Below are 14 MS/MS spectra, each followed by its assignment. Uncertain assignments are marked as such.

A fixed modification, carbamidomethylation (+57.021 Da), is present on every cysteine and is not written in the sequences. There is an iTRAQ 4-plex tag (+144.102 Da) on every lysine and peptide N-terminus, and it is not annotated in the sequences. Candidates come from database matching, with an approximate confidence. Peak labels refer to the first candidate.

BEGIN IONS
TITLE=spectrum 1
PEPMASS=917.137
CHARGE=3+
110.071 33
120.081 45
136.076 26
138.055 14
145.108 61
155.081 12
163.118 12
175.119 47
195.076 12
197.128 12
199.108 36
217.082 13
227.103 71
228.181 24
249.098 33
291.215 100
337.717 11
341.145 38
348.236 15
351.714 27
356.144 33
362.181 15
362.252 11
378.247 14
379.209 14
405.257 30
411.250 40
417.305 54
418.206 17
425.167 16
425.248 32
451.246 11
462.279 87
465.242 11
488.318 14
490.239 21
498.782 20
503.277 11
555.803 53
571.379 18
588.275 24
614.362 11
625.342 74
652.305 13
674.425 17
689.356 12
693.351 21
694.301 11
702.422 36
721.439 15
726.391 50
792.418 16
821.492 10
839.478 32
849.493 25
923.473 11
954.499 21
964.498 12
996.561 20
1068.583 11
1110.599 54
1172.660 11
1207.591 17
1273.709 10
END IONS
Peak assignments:
m/z 120.081: Imm-F
m/z 136.076: Imm-Y
m/z 145.108: tag ion
m/z 155.081: internal PG
m/z 199.108: internal PE-28
m/z 217.082: internal ES
m/z 227.103: internal PE
m/z 291.215: y1
m/z 341.145: internal NPE
m/z 351.714: b4(2+)
m/z 356.144: internal PEE
m/z 405.257: y2
m/z 417.305: b1
m/z 425.248: b5(2+)
m/z 462.279: y3
m/z 498.782: b6(2+)
m/z 555.803: b7(2+)
m/z 571.379: b3
m/z 625.342: y4
m/z 674.425: a4
m/z 694.301: internal PGMFFN
m/z 702.422: b4
m/z 726.391: y5
m/z 821.492: a5
m/z 839.478: y6
m/z 849.493: b5
m/z 954.499: y7
m/z 996.561: b6
m/z 1110.599: b7
Interpretation: KPGMFFNPEESELDLTYGNK picked at isotope +1 [secure, 99%]
Mods: only the fixed ones
Chemical formula: C116[13C]9H190N27[15N]3O37S
Protein: Glucose-6-phosphate 1-dehydrogenase 2 (G6pd2, P97324)
Species: Mus musculus
Order taken from the database: P2-G3, P8-L13

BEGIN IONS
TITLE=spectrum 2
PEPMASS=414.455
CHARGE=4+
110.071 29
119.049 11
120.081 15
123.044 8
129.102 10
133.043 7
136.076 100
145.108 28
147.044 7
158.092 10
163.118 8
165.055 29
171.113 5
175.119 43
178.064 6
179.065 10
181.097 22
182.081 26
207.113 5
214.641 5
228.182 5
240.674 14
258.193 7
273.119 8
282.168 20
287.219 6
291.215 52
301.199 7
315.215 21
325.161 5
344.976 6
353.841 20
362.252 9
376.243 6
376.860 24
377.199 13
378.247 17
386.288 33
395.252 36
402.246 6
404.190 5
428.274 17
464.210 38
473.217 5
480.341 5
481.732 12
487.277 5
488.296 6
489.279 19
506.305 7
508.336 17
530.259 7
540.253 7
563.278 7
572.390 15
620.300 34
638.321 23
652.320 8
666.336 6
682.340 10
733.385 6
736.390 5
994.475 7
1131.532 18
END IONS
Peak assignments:
m/z 110.071: Imm-H
m/z 120.081: Imm-F
m/z 136.076: Imm-Y
m/z 145.108: tag ion
m/z 182.081: y1
m/z 282.168: b1
m/z 353.841: b7(3+)
m/z 473.217: b6-17(2+)
m/z 481.732: b6(2+)
m/z 530.259: b7(2+)
m/z 540.253: b3
m/z 652.320: b9(2+)
Interpretation: HEEHERPPFVAY [uncertain, 55%]

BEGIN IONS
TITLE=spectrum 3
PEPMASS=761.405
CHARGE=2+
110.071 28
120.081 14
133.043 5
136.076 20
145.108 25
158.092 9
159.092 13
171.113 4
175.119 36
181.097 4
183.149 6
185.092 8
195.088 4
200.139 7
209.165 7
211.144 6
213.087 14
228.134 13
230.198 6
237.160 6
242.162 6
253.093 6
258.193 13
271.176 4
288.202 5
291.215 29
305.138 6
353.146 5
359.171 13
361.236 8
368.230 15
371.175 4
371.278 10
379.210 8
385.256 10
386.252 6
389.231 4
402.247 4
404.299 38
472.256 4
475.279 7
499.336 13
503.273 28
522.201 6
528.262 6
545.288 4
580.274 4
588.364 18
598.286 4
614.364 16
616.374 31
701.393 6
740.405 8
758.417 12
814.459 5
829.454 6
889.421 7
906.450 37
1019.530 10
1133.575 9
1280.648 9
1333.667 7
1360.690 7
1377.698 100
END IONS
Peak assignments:
m/z 120.081: Imm-F
m/z 133.043: Imm-C(cam)
m/z 136.076: Imm-Y
m/z 145.108: tag ion
m/z 158.092: y1-17
m/z 175.119: y1
m/z 242.162: b1
m/z 271.176: y2-17
m/z 288.202: y2
m/z 361.236: a2
m/z 368.230: y3-17
m/z 371.175: internal CPL
m/z 385.256: y3
m/z 389.231: b2
m/z 472.256: internal FNLP
m/z 475.279: a3
m/z 503.273: b3
m/z 522.201: internal PTYC
m/z 528.262: y4-17
m/z 545.288: y4
m/z 814.459: b6
m/z 889.421: y7-17
m/z 906.450: y7
m/z 1019.530: y8
m/z 1133.575: y9
m/z 1280.648: y10
Interpretation: PFNLPTYCPLR [secure, 99%]
Mods: only the fixed ones
Chemical formula: C68[13C]3H108N17[15N]O17S
Protein: Coiled-coil domain-containing protein 116 (Ccdc116, Q80X53)
Species: Mus musculus
Order taken from the database: P5-T6

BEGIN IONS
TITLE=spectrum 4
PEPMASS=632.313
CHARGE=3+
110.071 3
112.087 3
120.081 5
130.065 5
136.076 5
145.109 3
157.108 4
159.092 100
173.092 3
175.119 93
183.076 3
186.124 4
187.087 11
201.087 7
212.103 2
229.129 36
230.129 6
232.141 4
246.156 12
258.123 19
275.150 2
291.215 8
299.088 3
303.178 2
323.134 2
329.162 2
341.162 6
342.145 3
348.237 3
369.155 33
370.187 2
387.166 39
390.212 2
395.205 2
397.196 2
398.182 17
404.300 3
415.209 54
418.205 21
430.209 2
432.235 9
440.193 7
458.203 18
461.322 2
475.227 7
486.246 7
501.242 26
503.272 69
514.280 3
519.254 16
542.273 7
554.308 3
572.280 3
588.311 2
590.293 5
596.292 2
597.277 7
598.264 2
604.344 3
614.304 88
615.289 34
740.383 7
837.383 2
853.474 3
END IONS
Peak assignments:
m/z 110.071: Imm-H
m/z 112.087: Imm-R-17
m/z 120.081: Imm-F
m/z 136.076: Imm-Y
m/z 145.109: tag ion
m/z 157.108: y1-18
m/z 159.092: Imm-W
m/z 175.119: y1
m/z 232.141: b1
m/z 395.205: b2
m/z 514.280: a3
m/z 542.273: b3
m/z 554.308: y4
m/z 615.289: internal WLWE
m/z 740.383: y5
m/z 837.383: b6-18
m/z 853.474: y6
Interpretation: SYFPESWLWEIHR picked at isotope +1 [probable, 90%]
Mods: only the fixed ones
Chemical formula: C89[13C]3H124N21[15N]O22
Protein: Complement C5 (C5, P06684)
Species: Mus musculus
Order taken from the database: P4-W7, E10-H12

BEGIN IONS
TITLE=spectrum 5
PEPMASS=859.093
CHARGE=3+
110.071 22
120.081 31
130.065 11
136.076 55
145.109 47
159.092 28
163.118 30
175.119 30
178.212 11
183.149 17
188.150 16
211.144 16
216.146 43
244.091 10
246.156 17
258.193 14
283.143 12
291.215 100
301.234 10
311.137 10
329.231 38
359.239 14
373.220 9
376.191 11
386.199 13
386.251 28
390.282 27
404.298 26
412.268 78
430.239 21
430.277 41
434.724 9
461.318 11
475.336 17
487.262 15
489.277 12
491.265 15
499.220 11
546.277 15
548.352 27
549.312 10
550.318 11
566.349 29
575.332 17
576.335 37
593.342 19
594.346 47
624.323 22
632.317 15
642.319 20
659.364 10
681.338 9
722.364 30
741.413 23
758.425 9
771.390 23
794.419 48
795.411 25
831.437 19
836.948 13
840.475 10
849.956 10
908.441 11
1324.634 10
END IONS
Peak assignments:
m/z 110.071: Imm-H
m/z 136.076: Imm-Y
m/z 145.109: tag ion
m/z 159.092: Imm-W
m/z 175.119: y1
m/z 430.239: y4
m/z 681.338: y6
m/z 722.364: b4
m/z 794.419: y7
m/z 908.441: b5
m/z 1324.634: y12
Interpretation: VWYEWAVTAPVCSSIHNPTGR picked at isotope +1 [uncertain, 55%]

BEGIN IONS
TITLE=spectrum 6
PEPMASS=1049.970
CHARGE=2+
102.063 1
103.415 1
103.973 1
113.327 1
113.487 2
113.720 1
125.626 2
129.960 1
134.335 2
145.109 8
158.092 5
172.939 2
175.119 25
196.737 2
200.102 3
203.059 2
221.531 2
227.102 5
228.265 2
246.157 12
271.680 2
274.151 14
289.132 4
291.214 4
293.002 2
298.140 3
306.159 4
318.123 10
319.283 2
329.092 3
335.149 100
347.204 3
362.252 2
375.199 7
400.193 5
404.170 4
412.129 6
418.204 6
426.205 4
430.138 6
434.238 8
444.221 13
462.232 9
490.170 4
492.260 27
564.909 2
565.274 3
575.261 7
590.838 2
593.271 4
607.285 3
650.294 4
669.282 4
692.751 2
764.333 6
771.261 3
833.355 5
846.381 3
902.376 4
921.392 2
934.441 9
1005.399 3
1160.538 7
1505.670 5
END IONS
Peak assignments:
m/z 145.109: tag ion
m/z 158.092: y1-17
m/z 175.119: y1
m/z 200.102: internal AQ
m/z 227.102: internal PE
m/z 246.157: a1
m/z 274.151: b1
m/z 289.132: y2-17
m/z 298.140: internal PEA
m/z 306.159: y2
m/z 347.204: a2
m/z 375.199: b2
m/z 434.238: a3
m/z 444.221: b3-18
m/z 462.232: b3
m/z 492.260: y4
m/z 565.274: a4
m/z 575.261: b4-18
m/z 593.271: b4
m/z 607.285: y5
m/z 650.294: b5
m/z 669.282: internal PEAQQD
m/z 764.333: b7
m/z 833.355: b8-18
m/z 846.381: y7-17
m/z 934.441: y8
m/z 1160.538: y10
m/z 1505.670: y15
Interpretation: ETSMGGGSSPEAQQDSVMR picked at isotope +1 [secure, 99%]
Mods: only the fixed ones
Chemical formula: C79[13C]3H136N25[15N]O34S2
Protein: Protein kinase inhibitor beta, cAMP dependent, testis specific (Pkib, F7D7A9)
Species: Mus musculus
Order taken from the database: P10-E11, A12-Q14, S16-V17

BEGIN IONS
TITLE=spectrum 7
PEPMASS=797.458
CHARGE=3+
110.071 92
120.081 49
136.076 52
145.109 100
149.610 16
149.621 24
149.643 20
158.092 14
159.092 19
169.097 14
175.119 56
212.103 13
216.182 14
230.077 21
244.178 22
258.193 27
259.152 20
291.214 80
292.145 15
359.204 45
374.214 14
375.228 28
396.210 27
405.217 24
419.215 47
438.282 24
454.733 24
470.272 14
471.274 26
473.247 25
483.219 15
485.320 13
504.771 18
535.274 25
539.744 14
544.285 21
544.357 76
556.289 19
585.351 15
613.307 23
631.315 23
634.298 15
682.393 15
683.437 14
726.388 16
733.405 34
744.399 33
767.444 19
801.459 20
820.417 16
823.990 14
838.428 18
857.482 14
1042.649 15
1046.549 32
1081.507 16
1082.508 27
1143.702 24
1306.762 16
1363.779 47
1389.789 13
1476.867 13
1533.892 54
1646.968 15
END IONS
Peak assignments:
m/z 136.076: Imm-Y
m/z 145.109: tag ion
m/z 216.182: a1
m/z 244.178: b1
m/z 291.214: y1
m/z 359.204: b2
m/z 473.247: b3
m/z 544.285: b4
m/z 544.357: y4
m/z 613.307: b5-18
m/z 631.315: b5
m/z 682.393: y11(2+)
m/z 683.437: y5-17
m/z 726.388: b6-18
m/z 744.399: b6
m/z 767.444: y13(2+)
m/z 823.990: y14(2+)
m/z 857.482: b7
m/z 1042.649: y8
m/z 1143.702: y9
m/z 1306.762: y10
m/z 1363.779: y11
m/z 1476.867: y12
m/z 1533.892: y13
m/z 1646.968: y14
Interpretation: VN(deam)NASLIGLGYTQTLRPGVK [probable, 95%]
Mods: deamidation on N2
Chemical formula: C101[13C]6H180N28[15N]2O31
Protein: Non-selective voltage-gated ion channel VDAC3 (Vdac3, Q60931)
Species: Mus musculus
Order taken from the database: Q13-R16, P17-V19

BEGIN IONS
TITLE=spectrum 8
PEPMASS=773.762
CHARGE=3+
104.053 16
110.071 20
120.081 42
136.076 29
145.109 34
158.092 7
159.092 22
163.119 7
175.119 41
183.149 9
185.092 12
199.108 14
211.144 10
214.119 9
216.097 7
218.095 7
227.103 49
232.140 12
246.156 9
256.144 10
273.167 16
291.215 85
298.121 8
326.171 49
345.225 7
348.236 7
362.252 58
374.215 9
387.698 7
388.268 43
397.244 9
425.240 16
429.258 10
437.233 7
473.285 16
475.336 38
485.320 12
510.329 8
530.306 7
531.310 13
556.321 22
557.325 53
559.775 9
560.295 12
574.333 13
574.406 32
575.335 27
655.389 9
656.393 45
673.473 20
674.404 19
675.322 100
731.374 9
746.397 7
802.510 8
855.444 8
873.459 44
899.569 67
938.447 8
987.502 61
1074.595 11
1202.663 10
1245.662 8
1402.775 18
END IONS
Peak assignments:
m/z 104.053: Imm-M
m/z 145.109: tag ion
m/z 159.092: Imm-W
m/z 199.108: internal PE-28
m/z 214.119: internal VN
m/z 227.103: internal PE
m/z 246.156: b1
m/z 291.215: y1
m/z 326.171: internal VPE
m/z 345.225: y2-17
m/z 362.252: y2
m/z 425.240: internal VPEV
m/z 475.336: y3
m/z 560.295: b4
m/z 574.406: y4
m/z 673.473: y5
m/z 675.322: b5
m/z 802.510: y6
m/z 855.444: b7-18
m/z 873.459: b7
m/z 899.569: y7
m/z 987.502: b8
Interpretation: TWGADVVNMTTVPEVVLAK picked at isotope +1 [secure, 99%]
Mods: only the fixed ones
Chemical formula: C99[13C]6H172N24[15N]2O30S
Protein: S-methyl-5'-thioadenosine phosphorylase (Mtap, Q9CQ65)
Species: Mus musculus
Order taken from the database: W2-A4, M9-V12

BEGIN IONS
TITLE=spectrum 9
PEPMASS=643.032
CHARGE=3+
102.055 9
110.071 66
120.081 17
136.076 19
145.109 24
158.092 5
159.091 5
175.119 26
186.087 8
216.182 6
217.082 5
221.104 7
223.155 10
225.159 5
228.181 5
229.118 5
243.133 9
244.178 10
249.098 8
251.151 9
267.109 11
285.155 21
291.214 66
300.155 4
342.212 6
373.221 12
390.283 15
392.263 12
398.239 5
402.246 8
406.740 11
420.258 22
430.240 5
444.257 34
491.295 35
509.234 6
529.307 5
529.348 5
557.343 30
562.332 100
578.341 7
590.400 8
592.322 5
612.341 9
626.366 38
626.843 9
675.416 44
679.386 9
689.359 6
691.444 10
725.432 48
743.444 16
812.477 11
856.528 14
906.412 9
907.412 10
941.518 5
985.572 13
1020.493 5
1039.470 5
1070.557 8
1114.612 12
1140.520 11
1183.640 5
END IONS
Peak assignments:
m/z 102.055: Imm-E
m/z 110.071: Imm-H
m/z 145.109: tag ion
m/z 216.182: a1
m/z 223.155: internal HI-28
m/z 243.133: internal LE
m/z 244.178: b1
m/z 249.098: internal EH-18
m/z 251.151: internal HI
m/z 267.109: internal EH
m/z 291.214: y1
m/z 373.221: b2
m/z 402.246: y2-18
m/z 406.740: y6(2+)
m/z 420.258: y2
m/z 444.257: b3
m/z 491.295: y3
m/z 509.234: internal LEEH
m/z 529.348: a4
m/z 557.343: b4
m/z 562.332: y4
m/z 592.322: y9(2+)
m/z 626.366: b5-18
m/z 675.416: y5
m/z 725.432: b6-18
m/z 743.444: b6
m/z 812.477: y6
m/z 856.528: b7
m/z 941.518: y7
m/z 985.572: b8
m/z 1070.557: y8
m/z 1114.612: b9
m/z 1183.640: y9
Interpretation: VEALSVLEEHIAAEK picked at isotope +1 [secure, 99%]
Mods: only the fixed ones
Chemical formula: C80[13C]6H144N20[15N]2O27
Protein: Adenylate kinase 9 (Ak9, G3UYQ4)
Species: Mus musculus
Order taken from the database: S5-V6

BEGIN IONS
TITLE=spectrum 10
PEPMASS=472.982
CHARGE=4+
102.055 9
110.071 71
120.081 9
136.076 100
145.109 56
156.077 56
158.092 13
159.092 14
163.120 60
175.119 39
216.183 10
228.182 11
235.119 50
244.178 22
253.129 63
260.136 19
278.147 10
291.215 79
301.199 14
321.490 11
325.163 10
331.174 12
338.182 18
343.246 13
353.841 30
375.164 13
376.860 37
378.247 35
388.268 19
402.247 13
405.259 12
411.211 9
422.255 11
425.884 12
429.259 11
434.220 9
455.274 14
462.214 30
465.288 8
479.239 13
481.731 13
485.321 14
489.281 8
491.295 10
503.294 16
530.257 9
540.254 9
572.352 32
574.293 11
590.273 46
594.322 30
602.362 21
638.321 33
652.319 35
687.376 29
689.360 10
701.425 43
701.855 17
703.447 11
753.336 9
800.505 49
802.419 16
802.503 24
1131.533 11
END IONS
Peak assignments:
m/z 102.055: Imm-E
m/z 110.071: Imm-H
m/z 120.081: Imm-F
m/z 136.076: Imm-Y
m/z 145.109: tag ion
m/z 156.077: y1
m/z 235.119: y2-18
m/z 253.129: y2
m/z 321.490: b6(3+)
m/z 353.841: b7(3+)
m/z 411.211: b2
m/z 481.731: b6(2+)
m/z 530.257: b7(2+)
m/z 540.254: b3
m/z 652.319: b9(2+)
m/z 701.855: b10(2+)
Interpretation: HEEHERPPFVAYPH [probable, 90%]
Mods: only the fixed ones
Chemical formula: C84[13C]3H121N24[15N]O23
Protein: Cytochrome c oxidase subunit 6A1, mitochondrial (Cox6a1, P43024)
Species: Mus musculus
Order taken from the database: H1-E2, H4-R6, P8-F9, A11-Y12

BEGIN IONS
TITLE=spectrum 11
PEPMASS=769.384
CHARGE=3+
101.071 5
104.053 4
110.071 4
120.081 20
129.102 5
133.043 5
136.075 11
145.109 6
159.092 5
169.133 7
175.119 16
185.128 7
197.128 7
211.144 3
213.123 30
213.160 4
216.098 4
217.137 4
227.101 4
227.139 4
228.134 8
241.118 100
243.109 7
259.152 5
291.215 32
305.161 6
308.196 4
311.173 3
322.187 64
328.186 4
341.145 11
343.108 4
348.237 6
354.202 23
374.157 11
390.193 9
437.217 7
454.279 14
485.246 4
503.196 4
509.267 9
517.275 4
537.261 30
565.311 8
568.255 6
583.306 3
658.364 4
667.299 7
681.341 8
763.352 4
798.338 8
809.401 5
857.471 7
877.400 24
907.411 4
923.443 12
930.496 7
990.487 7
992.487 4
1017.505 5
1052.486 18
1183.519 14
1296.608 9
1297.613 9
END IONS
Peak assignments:
m/z 101.071: Imm-Q
m/z 104.053: Imm-M
m/z 120.081: Imm-F
m/z 133.043: Imm-C(cam)
m/z 136.075: Imm-Y
m/z 145.109: tag ion
m/z 259.152: b1
m/z 291.215: y1
m/z 341.145: internal PEN
m/z 390.193: b2
m/z 454.279: y2
m/z 509.267: a3
m/z 537.261: b3
m/z 565.311: y3-17
m/z 763.352: b5
m/z 857.471: y5
m/z 877.400: b6
m/z 990.487: b7
Interpretation: NMFPENLVQACFQQYK picked at isotope +1 [secure, 99%]
Mods: only the fixed ones
Chemical formula: C98[13C]6H157N25[15N]2O28S2
Protein: Excitatory amino acid transporter 3 (Slc1a1, P51906)
Species: Mus musculus
Order taken from the database: P4-E5, V8-C11, F12-Q14

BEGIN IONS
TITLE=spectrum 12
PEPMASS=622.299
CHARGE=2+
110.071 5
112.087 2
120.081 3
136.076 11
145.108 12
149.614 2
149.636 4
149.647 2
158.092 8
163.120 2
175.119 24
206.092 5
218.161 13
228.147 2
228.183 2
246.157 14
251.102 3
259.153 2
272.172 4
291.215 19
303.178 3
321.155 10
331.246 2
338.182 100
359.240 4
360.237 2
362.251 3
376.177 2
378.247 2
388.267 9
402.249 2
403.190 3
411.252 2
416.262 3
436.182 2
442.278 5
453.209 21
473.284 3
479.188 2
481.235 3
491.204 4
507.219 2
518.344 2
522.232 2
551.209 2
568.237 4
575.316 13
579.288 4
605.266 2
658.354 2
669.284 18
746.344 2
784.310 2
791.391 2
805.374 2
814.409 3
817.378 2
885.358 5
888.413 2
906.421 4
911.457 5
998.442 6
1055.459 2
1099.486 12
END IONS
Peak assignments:
m/z 112.087: Imm-R-17
m/z 136.076: Imm-Y
m/z 145.108: tag ion
m/z 158.092: y1-17
m/z 175.119: y1
m/z 218.161: a1
m/z 246.157: b1
m/z 321.155: y2-17
m/z 331.246: a2
m/z 338.182: y2
m/z 359.240: b2
m/z 436.182: y3-17
m/z 442.278: b3-18
m/z 453.209: y3
m/z 551.209: y4-17
m/z 568.237: y4
m/z 575.316: b4
m/z 658.354: b5-18
m/z 669.284: y5
m/z 784.310: y6
m/z 791.391: b6
m/z 885.358: y7
m/z 888.413: b7-18
m/z 906.421: b7
m/z 998.442: y8
Interpretation: TLTDTN(deam)DYR [secure, 99%]
Mods: deamidation on N6
Chemical formula: C49[13C]3H82N13[15N]O21
Protein: Testis-specific expressed protein 55 (Tex55, A6X8Z9)
Species: Mus musculus
Order taken from the database: none

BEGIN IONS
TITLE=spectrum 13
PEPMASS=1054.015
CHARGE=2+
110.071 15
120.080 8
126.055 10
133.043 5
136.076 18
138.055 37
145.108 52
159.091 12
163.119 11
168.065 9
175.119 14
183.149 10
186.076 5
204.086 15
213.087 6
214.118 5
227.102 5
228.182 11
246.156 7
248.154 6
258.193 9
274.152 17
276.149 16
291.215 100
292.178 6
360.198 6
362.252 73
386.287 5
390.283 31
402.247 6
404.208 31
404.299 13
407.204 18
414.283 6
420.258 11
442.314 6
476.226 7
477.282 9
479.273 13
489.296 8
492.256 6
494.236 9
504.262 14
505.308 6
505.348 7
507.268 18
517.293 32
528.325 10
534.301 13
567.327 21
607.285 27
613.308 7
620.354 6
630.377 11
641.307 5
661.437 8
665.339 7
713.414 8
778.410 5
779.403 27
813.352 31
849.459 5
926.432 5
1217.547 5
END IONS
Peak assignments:
m/z 120.080: Imm-F
m/z 133.043: Imm-C(cam)
m/z 136.076: Imm-Y
m/z 145.108: tag ion
m/z 248.154: a1
m/z 276.149: b1
m/z 291.215: y1
m/z 402.247: y2-18
m/z 404.208: b2
m/z 420.258: y2
m/z 489.296: a3
m/z 517.293: b3
m/z 567.327: y3
m/z 630.377: b4
m/z 713.414: b5-64
m/z 779.403: y5
Interpretation: MQLIM(ox)LCYNPDFEK picked at isotope +1 [uncertain, 60%]; else MQLIM(ox)LCYN(deam)PDFEK [outside chance, 35%]
The extra dalton could be deamidation or an isotope peak.
Protein: Glutathione S-transferase Mu 1 (Gstm1, P10649)
Species: Mus musculus

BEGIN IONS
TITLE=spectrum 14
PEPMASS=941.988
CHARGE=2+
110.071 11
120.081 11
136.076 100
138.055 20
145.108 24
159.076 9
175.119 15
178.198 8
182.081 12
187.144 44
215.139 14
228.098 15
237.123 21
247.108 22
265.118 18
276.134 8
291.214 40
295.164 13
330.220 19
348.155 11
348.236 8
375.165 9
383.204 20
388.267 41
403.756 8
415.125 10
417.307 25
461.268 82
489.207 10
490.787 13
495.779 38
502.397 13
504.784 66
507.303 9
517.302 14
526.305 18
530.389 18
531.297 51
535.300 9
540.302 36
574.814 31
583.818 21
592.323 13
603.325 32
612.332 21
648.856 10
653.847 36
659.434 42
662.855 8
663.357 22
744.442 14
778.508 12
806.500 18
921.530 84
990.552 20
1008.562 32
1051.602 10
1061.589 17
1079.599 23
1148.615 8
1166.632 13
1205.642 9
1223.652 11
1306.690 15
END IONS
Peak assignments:
m/z 120.081: Imm-F
m/z 136.076: Imm-Y
m/z 145.108: tag ion
m/z 159.076: internal SA
m/z 182.081: y1
m/z 187.144: internal TL-28
m/z 215.139: internal TL
m/z 237.123: internal TY-28
m/z 247.108: internal TY-18
m/z 265.118: internal TY
m/z 295.164: y2
m/z 417.307: b1
m/z 502.397: a2
m/z 530.389: b2
m/z 531.297: b7-18(2+)
m/z 540.302: b7(2+)
m/z 574.814: b8-18(2+)
m/z 583.818: b8(2+)
m/z 603.325: b9-18(2+)
m/z 612.332: b9(2+)
m/z 653.847: b10-18(2+)
m/z 659.434: b3
m/z 662.855: b10(2+)
m/z 778.508: a4
m/z 806.500: b4
m/z 921.530: b5
m/z 990.552: b6-18
m/z 1008.562: b6
m/z 1051.602: a7
m/z 1061.589: b7-18
m/z 1079.599: b7
m/z 1148.615: b8-18
m/z 1166.632: b8
m/z 1205.642: b9-18
m/z 1223.652: b9
m/z 1306.690: b10-18
Interpretation: KIEFDSASGTYTLY [secure, 99%]
Mods: only the fixed ones
Chemical formula: C81[13C]6H131N17[15N]2O27
Protein: Dolichyl-diphosphooligosaccharide--protein glycosyltransferase subunit 2 (Rpn2, Q9DBG6)
Species: Mus musculus
Order taken from the database: Y11-T12

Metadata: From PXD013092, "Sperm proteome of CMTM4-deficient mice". In terms of species, the sample is from Mus musculus. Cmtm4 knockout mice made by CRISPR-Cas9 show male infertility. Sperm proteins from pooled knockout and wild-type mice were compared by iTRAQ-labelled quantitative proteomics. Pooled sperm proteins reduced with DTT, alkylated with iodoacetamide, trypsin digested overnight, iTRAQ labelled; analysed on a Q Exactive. Experimental condition: material: sperm; itraq mix: Cmtm4 knockout and wild type. For digestion, trypsin was used. Acquired on Q Exactive.